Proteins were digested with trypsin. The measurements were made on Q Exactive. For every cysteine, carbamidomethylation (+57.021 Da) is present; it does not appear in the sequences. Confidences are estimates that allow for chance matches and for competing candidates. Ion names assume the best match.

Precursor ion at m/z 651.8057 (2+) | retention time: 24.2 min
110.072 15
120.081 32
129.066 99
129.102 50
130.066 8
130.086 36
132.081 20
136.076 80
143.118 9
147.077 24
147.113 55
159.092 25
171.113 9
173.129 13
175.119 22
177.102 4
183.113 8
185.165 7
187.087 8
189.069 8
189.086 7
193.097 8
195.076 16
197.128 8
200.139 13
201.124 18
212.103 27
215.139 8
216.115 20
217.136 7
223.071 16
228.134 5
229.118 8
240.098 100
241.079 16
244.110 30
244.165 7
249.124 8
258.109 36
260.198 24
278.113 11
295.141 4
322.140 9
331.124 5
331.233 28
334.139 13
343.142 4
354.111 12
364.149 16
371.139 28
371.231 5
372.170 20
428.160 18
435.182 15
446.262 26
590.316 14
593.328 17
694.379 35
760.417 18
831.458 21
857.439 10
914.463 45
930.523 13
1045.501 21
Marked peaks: 147.113 -> y1, 260.198 -> y2, 331.233 -> y3, 446.262 -> y4, 593.328 -> y5, 694.379 -> y6, 857.439 -> y7, 914.463 -> y8, 1045.501 -> y9, 258.109 -> b2, 129.102 -> y1-H2O, 130.086 -> y1-NH3, 240.098 -> b2-H2O, 241.079 -> b2-NH3, 371.139 -> b3-H2O, 428.160 -> b4-H2O, 189.069 -> int(MG), 249.124 -> int(TF), 322.140 -> int(GYT), 334.139 -> int(FDA), 364.149 -> int(TFD), 120.081 -> imm F, 136.076 -> imm Y
Likeliest peptide: EQMGYTFDALK
Estimated confidence: 0.99
Calculated mass: 1301.5962 Da | Error: +0.5 ppm | Intensity explained: 54% | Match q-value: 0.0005